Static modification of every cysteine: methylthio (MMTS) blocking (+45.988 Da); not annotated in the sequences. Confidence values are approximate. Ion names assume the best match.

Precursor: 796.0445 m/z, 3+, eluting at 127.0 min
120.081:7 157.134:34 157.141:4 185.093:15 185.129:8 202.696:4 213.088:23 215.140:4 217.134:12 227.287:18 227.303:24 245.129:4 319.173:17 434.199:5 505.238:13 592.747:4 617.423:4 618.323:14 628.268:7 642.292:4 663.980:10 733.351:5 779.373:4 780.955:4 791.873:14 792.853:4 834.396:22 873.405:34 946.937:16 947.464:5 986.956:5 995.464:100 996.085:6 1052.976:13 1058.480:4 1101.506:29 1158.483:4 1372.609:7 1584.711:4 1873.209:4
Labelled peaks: 319.173 = y3 +SGR | 434.199 = y4 +D | 505.238 = y5 +A | 618.323 = y6 +I | 733.351 = y7 +D | 834.396 = y8 +T | 642.292 = y12^2 | 791.873 = y15^2 +GLE | 873.405 = y16^2 +Y | 946.937 = y17^2 +F | 995.464 = y18^2 +P | 1052.976 = y19^2 +D | 1101.506 = y20^2 +P | 185.129 = b2 +AI | 986.956 = y18-NH3^2 | 157.134 = a2 | 185.093 = int. PD-CO | 213.088 = int. PD | 215.140 = int. IT | 217.134 = int. PF-CO | 245.129 = int. PF | 120.081 = immonium F
Best hit: AIPDPFYGLENEAITDIADSGR + a sodium ion in place of a proton (+21.982 Da) (site open) - good, 90%

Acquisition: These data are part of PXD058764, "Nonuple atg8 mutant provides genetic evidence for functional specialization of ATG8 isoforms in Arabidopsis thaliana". The sample analysed here came from Arabidopsis thaliana. The sample: strain: Col-0; material: seedlings, 7-day-old; extract: streptavidin pull-down of biotinylated proteins, on-bead trypsin digest. Proteolysis: trypsin. Acquisition details: instrument Orbitrap Exploris 480, fragmentation HCD.